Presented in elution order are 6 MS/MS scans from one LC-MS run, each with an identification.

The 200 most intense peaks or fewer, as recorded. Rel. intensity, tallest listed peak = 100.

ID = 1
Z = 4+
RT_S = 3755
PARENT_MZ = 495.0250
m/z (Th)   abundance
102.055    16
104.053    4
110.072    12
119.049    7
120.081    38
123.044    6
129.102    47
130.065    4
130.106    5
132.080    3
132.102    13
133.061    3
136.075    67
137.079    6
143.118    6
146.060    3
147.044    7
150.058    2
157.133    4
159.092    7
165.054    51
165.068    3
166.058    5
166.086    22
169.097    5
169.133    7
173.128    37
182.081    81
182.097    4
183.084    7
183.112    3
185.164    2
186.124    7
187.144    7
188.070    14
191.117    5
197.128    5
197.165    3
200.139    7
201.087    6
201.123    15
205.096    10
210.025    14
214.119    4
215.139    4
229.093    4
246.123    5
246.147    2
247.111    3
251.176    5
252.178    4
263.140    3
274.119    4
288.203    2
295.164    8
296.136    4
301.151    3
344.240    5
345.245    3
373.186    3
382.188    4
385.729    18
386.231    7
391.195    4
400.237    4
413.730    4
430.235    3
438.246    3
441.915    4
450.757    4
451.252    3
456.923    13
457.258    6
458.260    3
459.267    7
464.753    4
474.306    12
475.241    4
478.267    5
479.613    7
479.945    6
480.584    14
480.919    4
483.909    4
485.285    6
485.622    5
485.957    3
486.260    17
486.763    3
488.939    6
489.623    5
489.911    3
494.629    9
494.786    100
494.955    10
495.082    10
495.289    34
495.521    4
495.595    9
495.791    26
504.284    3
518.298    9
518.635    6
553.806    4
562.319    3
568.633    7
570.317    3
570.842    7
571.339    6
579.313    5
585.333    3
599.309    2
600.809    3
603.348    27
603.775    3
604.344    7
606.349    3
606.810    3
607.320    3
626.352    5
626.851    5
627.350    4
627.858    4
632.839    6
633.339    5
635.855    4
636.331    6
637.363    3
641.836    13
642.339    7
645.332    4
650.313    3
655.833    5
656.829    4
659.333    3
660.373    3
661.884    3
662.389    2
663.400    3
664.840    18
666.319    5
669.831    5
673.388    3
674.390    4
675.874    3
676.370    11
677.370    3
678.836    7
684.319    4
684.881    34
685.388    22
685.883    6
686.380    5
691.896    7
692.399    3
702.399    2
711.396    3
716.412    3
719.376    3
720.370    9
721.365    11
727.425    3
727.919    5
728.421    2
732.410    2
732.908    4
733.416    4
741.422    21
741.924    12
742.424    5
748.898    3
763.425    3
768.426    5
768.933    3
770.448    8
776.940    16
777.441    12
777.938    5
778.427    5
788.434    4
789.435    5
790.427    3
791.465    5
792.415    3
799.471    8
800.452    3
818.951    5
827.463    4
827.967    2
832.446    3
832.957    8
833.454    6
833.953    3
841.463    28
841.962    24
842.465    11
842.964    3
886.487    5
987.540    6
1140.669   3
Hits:
1) GKDNKKKELVNNLAEIY with an M+1 precursor (high)
Explained intensity: 31%; Protein match: EH domain-containing protein 3 (EHD3, Q9NZN3); Neutral mass: 1976.071 Da (M+1 peak)
Peak labels: [(102.06, "immonium E"), (136.08, "immonium Y"), (137.08, "immonium Y iso1"), (169.10, "b2-17"), (182.08, "y1"), (183.08, "y1 iso1"), (186.12, "b2"), (263.14, "b5-18(2+)"), (295.16, "y2"), (301.15, "b3"), (400.24, "b7(2+)"), (456.92, "b12(3+)"), (457.26, "b12(3+) iso1"), (518.30, "b14(3+)"), (518.64, "b14(3+) iso1"), (562.32, "b10-17(2+)"), (570.84, "b10(2+)"), (571.34, "b10(2+) iso1"), (675.87, "b12-18(2+)"), (676.37, "b12-17(2+)"), (684.88, "b12(2+)"), (685.39, "b12(2+) iso1"), (732.41, "b13-18(2+)"), (732.91, "b13-17(2+)"), (733.42, "b13-17(2+) iso1"), (741.42, "b13(2+)"), (741.92, "b13(2+) iso1"), (742.42, "b13(2+) iso2"), (768.43, "b14-17(2+)"), (768.93, "b14-17(2+) iso1"), (776.94, "b14(2+)"), (777.44, "b14(2+) iso1"), (777.94, "b14(2+) iso2"), (799.47, "b7"), (832.45, "b15-18(2+)"), (832.96, "b15-17(2+)"), (833.45, "b15-17(2+) iso1"), (833.95, "b15-17(2+) iso2"), (841.46, "b15(2+)"), (841.96, "b15(2+) iso1"), (842.47, "b15(2+) iso2"), (842.96, "b15(2+) iso3"), (1140.67, "b10")]

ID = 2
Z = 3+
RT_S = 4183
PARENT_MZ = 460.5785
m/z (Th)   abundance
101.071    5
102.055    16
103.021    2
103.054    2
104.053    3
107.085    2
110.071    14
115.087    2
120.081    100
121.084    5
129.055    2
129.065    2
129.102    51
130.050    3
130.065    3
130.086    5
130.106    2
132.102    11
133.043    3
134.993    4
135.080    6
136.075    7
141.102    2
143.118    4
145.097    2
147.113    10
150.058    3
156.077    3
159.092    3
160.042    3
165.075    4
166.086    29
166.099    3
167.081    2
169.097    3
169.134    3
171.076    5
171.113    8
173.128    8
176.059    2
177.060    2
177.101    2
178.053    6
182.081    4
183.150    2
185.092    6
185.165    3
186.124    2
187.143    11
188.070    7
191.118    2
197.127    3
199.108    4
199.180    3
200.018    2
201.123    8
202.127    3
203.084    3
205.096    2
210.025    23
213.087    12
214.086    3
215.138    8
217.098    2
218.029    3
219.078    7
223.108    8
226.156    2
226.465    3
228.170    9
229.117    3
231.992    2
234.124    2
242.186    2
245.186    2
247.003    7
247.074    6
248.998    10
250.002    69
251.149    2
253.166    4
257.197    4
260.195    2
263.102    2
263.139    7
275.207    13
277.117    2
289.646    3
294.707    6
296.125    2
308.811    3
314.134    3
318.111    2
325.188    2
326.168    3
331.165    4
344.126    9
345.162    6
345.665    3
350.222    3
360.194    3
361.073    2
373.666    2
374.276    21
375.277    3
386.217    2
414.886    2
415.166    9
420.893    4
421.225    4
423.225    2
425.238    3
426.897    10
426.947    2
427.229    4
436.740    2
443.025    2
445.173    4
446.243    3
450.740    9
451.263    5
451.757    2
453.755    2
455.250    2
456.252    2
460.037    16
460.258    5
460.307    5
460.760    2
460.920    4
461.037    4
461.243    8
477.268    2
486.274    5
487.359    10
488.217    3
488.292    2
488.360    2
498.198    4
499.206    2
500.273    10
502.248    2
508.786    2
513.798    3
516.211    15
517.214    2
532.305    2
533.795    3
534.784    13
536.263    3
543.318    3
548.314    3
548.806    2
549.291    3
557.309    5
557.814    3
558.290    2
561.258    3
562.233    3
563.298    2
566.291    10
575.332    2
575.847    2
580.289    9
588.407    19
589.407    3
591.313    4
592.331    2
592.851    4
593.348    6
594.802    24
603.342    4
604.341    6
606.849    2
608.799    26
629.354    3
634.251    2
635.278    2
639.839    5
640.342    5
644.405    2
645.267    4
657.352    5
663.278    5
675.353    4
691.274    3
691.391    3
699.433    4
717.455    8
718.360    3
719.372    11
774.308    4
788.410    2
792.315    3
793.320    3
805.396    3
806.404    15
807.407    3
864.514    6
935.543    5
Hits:
1) TPDMAFETIVKK (high)
Explained intensity: 37%; Protein match: Dynamin-1 (DNM1, Q05193); Neutral mass: 1378.714 Da; Peptide ends: one end was not made by the enzyme
Peak labels: [(102.06, "immonium E"), (104.05, "immonium M"), (120.08, "immonium F"), (121.08, "immonium F iso1"), (129.10, "y1-18"), (130.09, "y1-17"), (147.11, "y1"), (171.11, "a2"), (199.11, "b2"), (257.20, "y2-18"), (275.21, "y2"), (294.71, "y5(2+)"), (296.13, "b3-18"), (314.13, "b3"), (318.11, "int. DMA"), (344.13, "int. PDM"), (350.22, "y6-18(2+)"), (374.28, "y3"), (375.28, "y3 iso1"), (415.17, "int. PDMA"), (426.90, "y11(3+)"), (427.23, "y11(3+) iso1"), (445.17, "b4"), (487.36, "y4"), (488.22, "a5"), (488.36, "y4 iso1"), (498.20, "b5-18"), (499.21, "b5-18 iso1"), (516.21, "b5"), (517.21, "b5 iso1"), (533.80, "y9(2+)"), (562.23, "int. PDMAF"), (588.41, "y5"), (589.41, "y5 iso1"), (591.31, "y10(2+)"), (608.80, "b11-17(2+)"), (639.84, "y11(2+)"), (640.34, "y11(2+) iso1"), (645.27, "b6-18"), (663.28, "b6"), (691.27, "int. PDMAFE"), (699.43, "y6-18"), (717.46, "y6"), (774.31, "b7-18"), (792.32, "b7"), (864.51, "y7")]

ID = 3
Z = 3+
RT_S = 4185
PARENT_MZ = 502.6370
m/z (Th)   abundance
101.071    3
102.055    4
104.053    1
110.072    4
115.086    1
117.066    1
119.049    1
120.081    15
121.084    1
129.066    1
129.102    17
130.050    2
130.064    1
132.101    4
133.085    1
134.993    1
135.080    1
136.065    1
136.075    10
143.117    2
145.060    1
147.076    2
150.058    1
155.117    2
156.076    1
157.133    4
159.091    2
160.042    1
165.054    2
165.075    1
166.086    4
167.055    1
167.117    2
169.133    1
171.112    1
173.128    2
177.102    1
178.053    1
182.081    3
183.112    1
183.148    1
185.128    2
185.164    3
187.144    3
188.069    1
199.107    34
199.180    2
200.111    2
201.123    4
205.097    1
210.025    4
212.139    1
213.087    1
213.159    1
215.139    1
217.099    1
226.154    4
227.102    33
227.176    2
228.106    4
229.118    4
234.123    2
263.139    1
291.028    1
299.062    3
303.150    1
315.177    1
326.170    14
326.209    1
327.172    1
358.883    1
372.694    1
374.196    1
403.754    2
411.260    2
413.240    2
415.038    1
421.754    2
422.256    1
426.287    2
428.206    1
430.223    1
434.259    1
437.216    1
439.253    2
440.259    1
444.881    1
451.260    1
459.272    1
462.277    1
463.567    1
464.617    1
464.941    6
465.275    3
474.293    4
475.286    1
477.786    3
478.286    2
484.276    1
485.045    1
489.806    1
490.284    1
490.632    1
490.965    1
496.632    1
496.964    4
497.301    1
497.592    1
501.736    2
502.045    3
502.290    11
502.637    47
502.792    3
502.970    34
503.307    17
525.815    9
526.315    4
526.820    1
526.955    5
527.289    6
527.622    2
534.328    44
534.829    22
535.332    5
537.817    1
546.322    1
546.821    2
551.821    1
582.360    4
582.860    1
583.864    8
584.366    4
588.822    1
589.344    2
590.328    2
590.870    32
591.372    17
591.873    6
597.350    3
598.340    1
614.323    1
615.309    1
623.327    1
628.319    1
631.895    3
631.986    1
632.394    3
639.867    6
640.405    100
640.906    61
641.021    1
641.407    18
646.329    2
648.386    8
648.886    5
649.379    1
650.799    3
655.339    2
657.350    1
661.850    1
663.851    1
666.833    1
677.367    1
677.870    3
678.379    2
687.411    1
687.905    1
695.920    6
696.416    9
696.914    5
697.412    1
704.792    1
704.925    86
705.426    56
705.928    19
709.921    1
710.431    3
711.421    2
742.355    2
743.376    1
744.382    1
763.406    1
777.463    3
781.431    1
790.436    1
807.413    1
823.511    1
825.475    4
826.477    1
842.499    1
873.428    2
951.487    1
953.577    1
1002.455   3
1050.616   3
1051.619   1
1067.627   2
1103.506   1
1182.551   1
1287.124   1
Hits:
1) PEVLPKPRMRGLL (high)
Explained intensity: 73%; Protein match: Cytochrome c oxidase subunit 6C (COX6C, P09669); Neutral mass: 1504.889 Da; Peptide ends: one end was not made by the enzyme
Peak labels: [(102.06, "immonium E"), (104.05, "immonium M"), (132.10, "y1"), (143.12, "int. GL-28"), (171.11, "int. GL"), (185.16, "int. VL-28"), (199.11, "a2"), (200.11, "a2 iso1"), (201.12, "int. EV-28"), (213.16, "int. VL"), (226.15, "int. PK"), (227.10, "b2"), (227.18, "y2-18"), (228.11, "b2 iso1"), (229.12, "int. EV"), (326.17, "b3"), (327.17, "b3 iso1"), (411.26, "a4"), (413.24, "y7-17(2+)"), (421.75, "y7(2+)"), (422.26, "y7(2+) iso1"), (439.25, "b4"), (440.26, "b4 iso1"), (496.63, "prec-18(3+)"), (496.96, "prec-17(3+)"), (497.30, "prec-17(3+) iso1"), (502.64, "prec(3+)"), (502.97, "prec(3+) iso1"), (503.31, "prec(3+) iso2"), (525.82, "y9-17(2+)"), (526.32, "y9-17(2+) iso1"), (526.82, "y9-17(2+) iso2"), (534.33, "y9(2+)"), (534.83, "y9(2+) iso1"), (535.33, "y9(2+) iso2"), (582.36, "y10-17(2+)"), (582.86, "y10-17(2+) iso1"), (589.34, "y5"), (590.87, "y10(2+)"), (591.37, "y10(2+) iso1"), (591.87, "y10(2+) iso2"), (631.90, "y11-17(2+)"), (632.39, "y11-17(2+) iso1"), (640.41, "y11(2+)"), (640.91, "y11(2+) iso1"), (641.41, "y11(2+) iso2"), (695.92, "y12-18(2+)"), (696.42, "y12-17(2+)"), (696.91, "y12-17(2+) iso1"), (697.41, "y12-17(2+) iso2"), (704.93, "y12(2+)"), (705.43, "y12(2+) iso1"), (705.93, "y12(2+) iso2"), (825.48, "y7-17"), (826.48, "y7-17 iso1"), (842.50, "y7"), (953.58, "y8-17"), (1050.62, "y9-17"), (1051.62, "y9-17 iso1")]

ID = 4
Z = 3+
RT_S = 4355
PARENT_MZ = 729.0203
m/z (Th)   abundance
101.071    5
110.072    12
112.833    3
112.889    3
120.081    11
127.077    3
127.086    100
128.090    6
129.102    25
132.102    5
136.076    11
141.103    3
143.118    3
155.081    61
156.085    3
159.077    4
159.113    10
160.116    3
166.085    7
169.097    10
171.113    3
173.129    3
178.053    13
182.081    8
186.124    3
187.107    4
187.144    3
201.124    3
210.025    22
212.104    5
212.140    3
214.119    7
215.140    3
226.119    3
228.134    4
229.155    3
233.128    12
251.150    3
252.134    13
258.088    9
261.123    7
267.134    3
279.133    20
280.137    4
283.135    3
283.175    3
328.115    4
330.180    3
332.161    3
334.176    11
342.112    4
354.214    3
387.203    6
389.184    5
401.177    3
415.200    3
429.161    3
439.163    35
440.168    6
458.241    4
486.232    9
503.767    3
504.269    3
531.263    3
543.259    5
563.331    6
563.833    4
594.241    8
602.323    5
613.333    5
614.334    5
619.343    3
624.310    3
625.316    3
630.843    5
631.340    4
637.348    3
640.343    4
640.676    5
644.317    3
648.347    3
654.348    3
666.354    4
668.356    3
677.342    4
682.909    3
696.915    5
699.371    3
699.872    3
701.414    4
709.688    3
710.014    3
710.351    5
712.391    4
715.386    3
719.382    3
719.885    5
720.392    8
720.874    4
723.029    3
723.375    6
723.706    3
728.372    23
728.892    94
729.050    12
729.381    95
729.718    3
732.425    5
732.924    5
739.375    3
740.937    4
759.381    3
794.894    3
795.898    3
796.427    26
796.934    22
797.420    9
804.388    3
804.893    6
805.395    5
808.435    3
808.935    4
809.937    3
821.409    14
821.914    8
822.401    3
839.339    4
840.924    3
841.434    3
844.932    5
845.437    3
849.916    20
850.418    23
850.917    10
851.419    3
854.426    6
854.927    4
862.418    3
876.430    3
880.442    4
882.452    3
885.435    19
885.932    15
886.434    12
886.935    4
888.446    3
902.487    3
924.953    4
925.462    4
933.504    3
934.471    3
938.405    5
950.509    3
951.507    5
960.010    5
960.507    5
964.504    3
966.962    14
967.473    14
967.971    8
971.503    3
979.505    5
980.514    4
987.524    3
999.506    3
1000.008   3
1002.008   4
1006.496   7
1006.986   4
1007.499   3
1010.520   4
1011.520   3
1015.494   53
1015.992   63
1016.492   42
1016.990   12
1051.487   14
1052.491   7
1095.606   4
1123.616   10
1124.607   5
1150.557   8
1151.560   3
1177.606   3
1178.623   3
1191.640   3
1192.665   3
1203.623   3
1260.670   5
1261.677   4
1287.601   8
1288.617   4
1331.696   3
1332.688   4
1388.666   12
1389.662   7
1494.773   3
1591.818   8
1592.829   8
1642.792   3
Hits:
1) GPPYAGPGVTHVIVREDPC(+57.02)Y with an M+1 precursor (high)
Explained intensity: 44%; Protein match: Pleckstrin homology domain-containing family B member 1 (PLEKHB1, Q9UF11); Neutral mass: 2184.039 Da (M+1 peak)
Peak labels: [(110.07, "immonium H"), (127.09, "a2"), (128.09, "a2 iso1"), (136.08, "immonium Y"), (155.08, "b2"), (156.09, "b2 iso1"), (173.13, "int. VT-28"), (182.08, "y1"), (201.12, "int. VT"), (212.10, "int. GPG"), (226.12, "int. AGP"), (233.13, "int. PY-28"), (252.13, "b3"), (258.09, "int. PC(+57.02)"), (261.12, "int. PY"), (332.16, "int. PYA"), (342.11, "y2"), (387.20, "a4"), (389.18, "int. PYAG"), (401.18, "int. RED"), (415.20, "b4"), (439.16, "y3"), (440.17, "y3 iso1"), (458.24, "a5"), (486.23, "b5"), (543.26, "b6"), (644.32, "y10(2+)"), (821.41, "y14(2+)"), (821.91, "y14(2+) iso1"), (839.34, "y6"), (849.92, "y15(2+)"), (850.42, "y15(2+) iso1"), (850.92, "y15(2+) iso2"), (851.42, "y15(2+) iso3"), (876.43, "y16-18(2+)"), (885.44, "y16(2+)"), (885.93, "y16(2+) iso1"), (886.43, "y16(2+) iso2"), (886.94, "y16(2+) iso3"), (938.41, "y7"), (966.96, "y17(2+)"), (1006.50, "y18-18(2+)"), (1015.49, "y18(2+)"), (1015.99, "y18(2+) iso1"), (1016.49, "y18(2+) iso2"), (1016.99, "y18(2+) iso3"), (1051.49, "y8"), (1052.49, "y8 iso1"), (1150.56, "y9"), (1151.56, "y9 iso1"), (1287.60, "y10"), (1388.67, "y11"), (1389.66, "y11 iso1")]

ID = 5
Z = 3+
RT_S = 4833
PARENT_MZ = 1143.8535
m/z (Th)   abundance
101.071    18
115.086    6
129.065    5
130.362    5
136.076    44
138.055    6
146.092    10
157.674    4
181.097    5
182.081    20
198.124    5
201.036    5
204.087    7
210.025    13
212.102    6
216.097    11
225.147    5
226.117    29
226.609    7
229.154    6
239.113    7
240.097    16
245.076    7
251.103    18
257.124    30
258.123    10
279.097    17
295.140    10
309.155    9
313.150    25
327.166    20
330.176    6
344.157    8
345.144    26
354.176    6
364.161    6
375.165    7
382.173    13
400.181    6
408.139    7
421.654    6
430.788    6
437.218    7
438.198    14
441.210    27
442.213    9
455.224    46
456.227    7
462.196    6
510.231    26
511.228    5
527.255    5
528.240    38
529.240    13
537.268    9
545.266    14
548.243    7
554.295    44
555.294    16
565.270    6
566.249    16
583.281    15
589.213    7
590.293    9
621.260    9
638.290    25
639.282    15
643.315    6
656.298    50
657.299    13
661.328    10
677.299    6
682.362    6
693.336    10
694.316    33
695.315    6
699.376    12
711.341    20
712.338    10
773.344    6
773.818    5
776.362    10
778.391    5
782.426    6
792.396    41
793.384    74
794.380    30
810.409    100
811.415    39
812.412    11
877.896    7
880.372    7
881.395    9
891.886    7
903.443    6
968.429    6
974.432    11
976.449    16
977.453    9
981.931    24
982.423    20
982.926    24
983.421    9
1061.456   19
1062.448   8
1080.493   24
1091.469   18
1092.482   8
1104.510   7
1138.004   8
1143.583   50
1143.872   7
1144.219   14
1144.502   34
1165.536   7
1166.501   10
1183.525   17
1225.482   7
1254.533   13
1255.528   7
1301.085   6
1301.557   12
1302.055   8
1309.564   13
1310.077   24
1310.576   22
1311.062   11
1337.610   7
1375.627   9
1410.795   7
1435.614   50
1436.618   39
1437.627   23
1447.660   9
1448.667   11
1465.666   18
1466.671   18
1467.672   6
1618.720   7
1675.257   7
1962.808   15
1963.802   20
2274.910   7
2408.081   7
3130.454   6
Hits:
1) QQPTQQVPSQQSQPQSSQPNYSKAWEDYY with an M+2 precursor (fairly high)
Explained intensity: 58%; Protein match: Far upstream element-binding protein 3 (FUBP3, Q96I24); Neutral mass: 3428.539 Da (M+2 peak)
Peak labels: [(101.07, "a1"), (136.08, "immonium Y"), (182.08, "y1"), (198.12, "int. QP-28"), (212.10, "int. PN"), (216.10, "int. SQ"), (226.12, "int. QP"), (239.11, "b2-18"), (240.10, "b2-17"), (245.08, "int. ED"), (251.10, "int. YS"), (257.12, "b2"), (258.12, "int. AW"), (279.10, "int. DY"), (295.14, "int. PSQ-18"), (309.16, "int. QPT-18"), (313.15, "int. PSQ"), (327.17, "int. QPT"), (344.16, "int. SQQ"), (345.14, "y2"), (354.18, "b3"), (375.17, "int. PNY"), (400.18, "int. PQSS"), (408.14, "int. EDY"), (437.22, "b4-18"), (438.20, "b4-17"), (441.21, "int. PSQQ"), (442.21, "int. PSQQ iso1"), (455.22, "b4"), (456.23, "b4 iso1"), (462.20, "int. PNYS"), (528.24, "int. PSQQS"), (529.24, "int. PSQQS iso1"), (554.30, "int. PTQQV"), (555.29, "int. PTQQV iso1"), (565.27, "b5-18"), (583.28, "b5"), (589.21, "y4"), (590.29, "int. PNYSK"), (656.30, "int. PSQQSQ"), (657.30, "int. PSQQSQ iso1"), (661.33, "int. PNYSKA"), (693.34, "b6-18"), (694.32, "b6-17"), (695.32, "b6-17 iso1"), (711.34, "b6"), (712.34, "b6 iso1"), (792.40, "b7-18"), (793.38, "b7-17"), (794.38, "b7-17 iso1"), (810.41, "b7"), (811.42, "b7 iso1"), (812.41, "b7 iso2"), (974.43, "y7"), (981.93, "y16(2+)"), (1061.46, "y8"), (1309.56, "y22(2+)"), (1435.61, "y11"), (1436.62, "y11 iso1"), (1437.63, "y11 iso2"), (1448.67, "b13-17")]

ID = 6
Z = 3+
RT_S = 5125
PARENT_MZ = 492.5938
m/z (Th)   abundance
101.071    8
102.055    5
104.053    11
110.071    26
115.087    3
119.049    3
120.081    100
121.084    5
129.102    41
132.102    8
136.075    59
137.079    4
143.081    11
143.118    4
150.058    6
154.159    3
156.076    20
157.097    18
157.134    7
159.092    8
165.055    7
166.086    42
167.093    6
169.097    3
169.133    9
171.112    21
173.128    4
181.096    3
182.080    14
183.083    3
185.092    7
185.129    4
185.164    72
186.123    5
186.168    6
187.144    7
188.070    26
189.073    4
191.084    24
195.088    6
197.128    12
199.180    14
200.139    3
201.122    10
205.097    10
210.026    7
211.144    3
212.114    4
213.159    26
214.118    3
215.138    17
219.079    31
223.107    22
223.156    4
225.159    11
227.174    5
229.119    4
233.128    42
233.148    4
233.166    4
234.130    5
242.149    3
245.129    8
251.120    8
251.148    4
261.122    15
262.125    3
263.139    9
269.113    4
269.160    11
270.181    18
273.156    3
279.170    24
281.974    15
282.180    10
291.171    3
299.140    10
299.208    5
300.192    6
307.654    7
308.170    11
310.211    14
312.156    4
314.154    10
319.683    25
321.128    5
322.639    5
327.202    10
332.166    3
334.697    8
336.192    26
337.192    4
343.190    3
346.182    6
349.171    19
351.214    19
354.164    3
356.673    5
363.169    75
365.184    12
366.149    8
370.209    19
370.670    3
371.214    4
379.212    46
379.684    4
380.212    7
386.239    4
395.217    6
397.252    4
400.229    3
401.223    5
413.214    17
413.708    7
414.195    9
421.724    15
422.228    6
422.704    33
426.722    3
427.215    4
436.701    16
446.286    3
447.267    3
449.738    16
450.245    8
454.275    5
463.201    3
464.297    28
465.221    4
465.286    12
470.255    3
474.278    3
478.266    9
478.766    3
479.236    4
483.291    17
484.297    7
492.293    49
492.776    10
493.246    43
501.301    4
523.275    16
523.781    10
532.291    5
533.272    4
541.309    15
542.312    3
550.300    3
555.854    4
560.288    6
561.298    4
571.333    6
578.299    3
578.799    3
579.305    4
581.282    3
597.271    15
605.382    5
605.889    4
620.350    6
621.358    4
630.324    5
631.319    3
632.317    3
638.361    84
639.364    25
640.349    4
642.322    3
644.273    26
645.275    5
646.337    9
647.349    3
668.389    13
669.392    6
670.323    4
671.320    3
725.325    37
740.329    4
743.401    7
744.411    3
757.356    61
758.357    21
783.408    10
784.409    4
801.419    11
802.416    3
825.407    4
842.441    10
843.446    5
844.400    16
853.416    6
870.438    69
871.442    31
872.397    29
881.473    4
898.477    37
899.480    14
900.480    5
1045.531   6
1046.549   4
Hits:
1) VLSMFPYPSGKLH (high)
Explained intensity: 30%; Protein match: Leucine--tRNA ligase, mitochondrial (LARS2, Q15031); Neutral mass: 1474.760 Da; Peptide ends: one end was not made by the enzyme
Peak labels: [(104.05, "immonium M"), (110.07, "immonium H"), (120.08, "immonium F"), (121.08, "immonium F iso1"), (136.08, "immonium Y"), (137.08, "immonium Y iso1"), (156.08, "y1"), (185.16, "a2"), (186.17, "a2 iso1"), (213.16, "b2"), (251.15, "y2-18"), (269.16, "y2"), (273.16, "int. SGK"), (282.18, "b3-18"), (299.21, "int. GKL"), (300.19, "b3"), (319.68, "y6(2+)"), (366.15, "int. SMF"), (370.21, "int. PSGK"), (371.21, "int. PSGK iso1"), (386.24, "int. SGKL"), (397.25, "y3"), (449.74, "y8(2+)"), (454.28, "y4"), (463.20, "int. SMFP"), (483.29, "int. PSGKL"), (484.30, "int. PSGKL iso1"), (523.28, "y9(2+)"), (523.78, "y9(2+) iso1"), (541.31, "y5"), (542.31, "y5 iso1"), (560.29, "b5-18"), (578.30, "b5"), (620.35, "y6-18"), (621.36, "y6-18 iso1"), (630.32, "int. PYPSGK"), (632.32, "y11(2+)"), (638.36, "y6"), (639.36, "y6 iso1"), (783.41, "y7-18"), (784.41, "y7-18 iso1"), (801.42, "y7"), (802.42, "y7 iso1"), (898.48, "y8"), (899.48, "y8 iso1"), (900.48, "y8 iso2")]

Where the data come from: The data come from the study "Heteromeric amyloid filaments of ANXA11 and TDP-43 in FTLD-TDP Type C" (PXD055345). Taxon: Homo sapiens. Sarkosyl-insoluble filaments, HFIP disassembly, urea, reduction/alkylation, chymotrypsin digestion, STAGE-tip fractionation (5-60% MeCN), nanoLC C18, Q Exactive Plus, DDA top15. Sample details: material: prefrontal cortex, sarkosyl-insoluble filament extract; clinical group: FTLD-TDP type C; extract: sarkosyl-insoluble, chymotrypsin digest; fraction: 4. Enzyme used for proteolysis: chymotrypsin. The fragmentation method was HCD, and the measurements were made on Q Exactive Plus.